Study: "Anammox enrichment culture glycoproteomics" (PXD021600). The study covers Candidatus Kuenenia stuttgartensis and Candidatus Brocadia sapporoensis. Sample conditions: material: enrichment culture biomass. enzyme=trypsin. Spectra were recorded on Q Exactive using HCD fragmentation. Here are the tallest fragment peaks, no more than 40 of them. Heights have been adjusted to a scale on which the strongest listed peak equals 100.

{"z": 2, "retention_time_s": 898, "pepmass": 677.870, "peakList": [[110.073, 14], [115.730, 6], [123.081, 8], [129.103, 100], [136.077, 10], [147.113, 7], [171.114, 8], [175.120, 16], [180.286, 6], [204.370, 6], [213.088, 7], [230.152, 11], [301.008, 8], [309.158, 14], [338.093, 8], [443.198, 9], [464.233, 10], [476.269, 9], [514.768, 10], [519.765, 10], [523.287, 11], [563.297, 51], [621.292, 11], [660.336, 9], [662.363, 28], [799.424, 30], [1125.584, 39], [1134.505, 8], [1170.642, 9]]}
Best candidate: TKPTQHSVGMLR (99%)
Chemical formula: C57H99N19O17S | Theoretical neutral mass: 1353.7187 Da | Intensity explained: 44% | Bond coverage: 6 of 11 | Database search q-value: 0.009
Peak labels:
110.073: imm H
175.120: y1+
230.152: b2+
476.269: y4+
514.768: y9++
563.297: y10++
662.363: y6+
799.424: y7+
1125.584: y10+